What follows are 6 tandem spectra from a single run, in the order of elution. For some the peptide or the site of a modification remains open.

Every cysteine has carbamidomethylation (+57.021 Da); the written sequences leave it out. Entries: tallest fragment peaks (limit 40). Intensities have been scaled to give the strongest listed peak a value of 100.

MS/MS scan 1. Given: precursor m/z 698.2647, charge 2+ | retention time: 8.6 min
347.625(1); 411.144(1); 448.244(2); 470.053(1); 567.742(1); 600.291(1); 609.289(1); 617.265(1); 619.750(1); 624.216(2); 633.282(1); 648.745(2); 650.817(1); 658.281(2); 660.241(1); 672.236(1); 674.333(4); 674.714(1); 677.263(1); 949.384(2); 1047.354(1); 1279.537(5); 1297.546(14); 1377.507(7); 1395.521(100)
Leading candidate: S(+79.97)RSGSS(+79.97)PEVDSK, 0.40 or SRS(+79.97)GSS(+79.97)PEVDSK, 0.20 or S(+79.97)RSGS(+79.97)SPEVDSK, 0.10 or SRSGS(+79.97)S(+79.97)PEVDSK, 0.10 or another sequence or form, 0.20
The peaks do not settle the modification site.
Peak identities (best match): 1395.521 is precursor, 674.333 is y6, 624.216 is b6-H3PO4, 949.384 is b9-H3PO4, 448.244 is y4, 1047.354 is b9, 411.144 is b3

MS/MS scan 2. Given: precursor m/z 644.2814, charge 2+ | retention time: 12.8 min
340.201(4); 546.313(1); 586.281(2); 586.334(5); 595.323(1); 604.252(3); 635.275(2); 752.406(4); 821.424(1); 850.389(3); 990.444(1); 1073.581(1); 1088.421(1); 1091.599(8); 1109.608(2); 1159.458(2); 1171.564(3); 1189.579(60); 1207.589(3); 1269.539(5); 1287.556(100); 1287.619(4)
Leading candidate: KAAS(+79.97)PS(+79.97)PQSVR, 0.90
Peak identities: 1287.556 is precursor, 586.334 is y5, 752.406 is y7-H3PO4, 340.201 is b4-H3PO4, 604.252 is b6-H3PO4, 850.389 is y7, 635.275 is precursor-H2O++, 1159.458 is y10, 990.444 is y9-H3PO4, 1088.421 is y9

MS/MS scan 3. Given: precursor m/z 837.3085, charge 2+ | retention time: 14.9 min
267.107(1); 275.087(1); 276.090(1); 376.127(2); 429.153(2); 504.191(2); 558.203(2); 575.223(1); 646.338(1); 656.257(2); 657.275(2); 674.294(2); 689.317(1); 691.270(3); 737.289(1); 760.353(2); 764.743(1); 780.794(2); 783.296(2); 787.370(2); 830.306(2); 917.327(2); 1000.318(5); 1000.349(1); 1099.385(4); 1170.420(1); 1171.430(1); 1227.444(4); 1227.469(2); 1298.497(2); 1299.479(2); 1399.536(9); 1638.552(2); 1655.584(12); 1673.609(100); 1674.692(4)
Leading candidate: NCTAGAVY(+79.97)TY(+79.97)HEK, 0.98
Peak identities: 1673.609 is precursor, 1399.536 is y11, 1000.318 is y6, 1227.444 is y9, 1099.385 is y7, 691.270 is y11-H2O++, 674.294 is b7, 1298.497 is y10, 917.327 is b8, 558.203 is b6-NH3, 657.275 is b7-NH3, 429.153 is b4-H2O, 376.127 is b3, 504.191 is b5, 1171.430 is y8 M+1, 1000.349 is b9-H2O, 1170.420 is y8, 575.223 is b6

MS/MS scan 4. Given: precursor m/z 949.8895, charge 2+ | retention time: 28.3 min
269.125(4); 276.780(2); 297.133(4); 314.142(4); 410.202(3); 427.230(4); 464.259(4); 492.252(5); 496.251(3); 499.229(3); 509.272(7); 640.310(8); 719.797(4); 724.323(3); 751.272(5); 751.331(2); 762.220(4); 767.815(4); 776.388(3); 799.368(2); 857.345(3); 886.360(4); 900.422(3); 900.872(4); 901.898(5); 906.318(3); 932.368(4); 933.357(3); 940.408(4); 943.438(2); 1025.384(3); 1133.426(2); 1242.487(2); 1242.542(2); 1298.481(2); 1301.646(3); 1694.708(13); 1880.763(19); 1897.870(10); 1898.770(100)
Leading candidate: QGQISSNY(+79.97)DDAMQFSK, 0.80 or QGQIS(+79.97)SNYDDAMQFSK, 0.05 or another sequence or form, 0.15
The peaks do not settle the modification site.
Peak identities (best match): 1898.770 is precursor, 640.310 is y5, 509.272 is y4, 492.252 is y4-NH3, 314.142 is b3, 427.230 is b4, 857.345 is y14++, 496.251 is b5-H2O, 410.202 is b4-NH3, 1298.481 is y10

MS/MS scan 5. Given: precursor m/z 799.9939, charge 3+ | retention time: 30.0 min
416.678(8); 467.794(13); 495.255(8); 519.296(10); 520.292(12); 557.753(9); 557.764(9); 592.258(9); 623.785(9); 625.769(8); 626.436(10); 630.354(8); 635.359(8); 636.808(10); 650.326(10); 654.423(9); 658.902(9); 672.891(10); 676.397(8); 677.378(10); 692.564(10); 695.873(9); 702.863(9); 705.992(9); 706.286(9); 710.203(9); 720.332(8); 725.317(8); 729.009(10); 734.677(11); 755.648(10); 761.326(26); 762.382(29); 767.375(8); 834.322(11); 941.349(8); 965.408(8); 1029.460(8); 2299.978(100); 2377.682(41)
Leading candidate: QDKPM(+15.99)DTS(+79.97)VLS(+79.97)EEGGEPFQK, 0.50 or QDKPM(+15.99)DT(+79.97)SVLS(+79.97)EEGGEPFQK, 0.05 or another sequence or form, 0.45
The peaks do not settle the modification site.
Peak identities (best match): 762.382 is y7, 834.322 is y14++, 519.296 is y4, 416.678 is b7++

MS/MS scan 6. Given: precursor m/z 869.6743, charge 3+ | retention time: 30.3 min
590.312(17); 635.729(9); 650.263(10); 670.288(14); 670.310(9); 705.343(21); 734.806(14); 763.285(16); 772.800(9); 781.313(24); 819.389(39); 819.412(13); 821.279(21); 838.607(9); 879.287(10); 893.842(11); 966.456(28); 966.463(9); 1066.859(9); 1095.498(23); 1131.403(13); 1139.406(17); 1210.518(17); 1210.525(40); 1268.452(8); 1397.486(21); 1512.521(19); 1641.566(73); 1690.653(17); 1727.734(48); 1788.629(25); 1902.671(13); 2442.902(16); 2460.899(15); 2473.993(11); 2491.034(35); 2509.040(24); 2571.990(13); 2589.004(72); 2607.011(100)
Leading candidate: KLSS(+79.97)S(+79.97)SEPYEEDEFNDDQSIK, 0.15 or KLSSS(+79.97)S(+79.97)EPYEEDEFNDDQSIK, 0.15 or KLSS(+79.97)SS(+79.97)EPYEEDEFNDDQSIK, 0.15 or KLS(+79.97)SS(+79.97)SEPYEEDEFNDDQSIK, 0.15 or another sequence or form, 0.40
The peaks do not settle the modification site.
Peak identities (best match): 2607.011 is precursor, 1641.566 is b13, 1210.525 is y10, 819.389 is y7, 966.456 is y8, 1788.629 is b14, 781.313 is b7-H3PO4, 1095.498 is y9, 1397.486 is b11, 705.343 is y6, 821.279 is b13++, 1512.521 is b12, 590.312 is y5, 1690.653 is b14-H3PO4, 1139.406 is b9, 2442.902 is b20-H2O, 2460.899 is b20, 734.806 is y12++, 670.288 is y11++, 1902.671 is b15, 1131.403 is y18-NH3++, 879.287 is b7, 650.263 is b11-H3PO4++, 1066.859 is b17++, 1268.452 is b10

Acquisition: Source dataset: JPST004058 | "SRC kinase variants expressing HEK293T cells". Derived from Homo sapiens. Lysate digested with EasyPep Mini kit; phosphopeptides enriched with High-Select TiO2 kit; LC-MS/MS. Conditions of this sample: strain: HEK293T; material: cell lysate; extract: TiO2 phosphopeptide enrichment. The digestion used trypsin.